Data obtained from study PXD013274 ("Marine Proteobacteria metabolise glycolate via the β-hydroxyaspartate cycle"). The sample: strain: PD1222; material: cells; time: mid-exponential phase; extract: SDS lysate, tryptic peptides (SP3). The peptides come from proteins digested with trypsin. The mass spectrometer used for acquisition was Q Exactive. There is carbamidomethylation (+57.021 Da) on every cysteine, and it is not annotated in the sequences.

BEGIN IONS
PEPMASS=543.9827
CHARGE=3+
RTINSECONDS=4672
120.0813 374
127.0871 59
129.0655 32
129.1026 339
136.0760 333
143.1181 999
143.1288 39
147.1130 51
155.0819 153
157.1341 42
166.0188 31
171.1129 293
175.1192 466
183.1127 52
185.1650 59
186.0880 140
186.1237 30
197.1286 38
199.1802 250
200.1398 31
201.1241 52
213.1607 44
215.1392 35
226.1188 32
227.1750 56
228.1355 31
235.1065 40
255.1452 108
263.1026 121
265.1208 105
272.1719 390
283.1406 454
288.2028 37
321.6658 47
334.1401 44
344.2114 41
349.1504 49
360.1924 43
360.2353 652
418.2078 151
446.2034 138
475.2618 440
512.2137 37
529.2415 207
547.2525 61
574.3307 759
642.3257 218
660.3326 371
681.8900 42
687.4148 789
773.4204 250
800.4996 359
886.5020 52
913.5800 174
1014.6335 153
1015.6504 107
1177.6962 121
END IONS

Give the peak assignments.
y1: 175.1192
y3: 360.2353
y4: 475.2618
y5: 574.3307
y6: 687.4148
y6++: 344.2114
y7: 800.4996
y8: 913.5800
y9: 1014.6335
y10: 1177.6962
y12++: 681.8900
b2: 171.1129
a2: 143.1181
internal PG-CO: 127.0871
internal PG: 155.0819
internal LV-CO: 185.1650
internal GQ: 186.0880
internal GK: 186.1237
internal TL-H2O: 197.1286
internal LI-CO: 199.1802
internal LV: 213.1607
internal TL: 215.1392
internal LI: 227.1750
internal YT: 265.1208
internal PGQ: 283.1406
internal GQY: 349.1504
internal PGQY: 446.2034
internal PGQYT: 547.2525
internal PGQYTL: 660.3326
Imm-Y: 136.0760

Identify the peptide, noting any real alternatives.
1. GLPGQYTLILVDGKR (prob. 99%)

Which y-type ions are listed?
y1, y3, y4, y5, y6, y7, y8, y9, y10 and y12.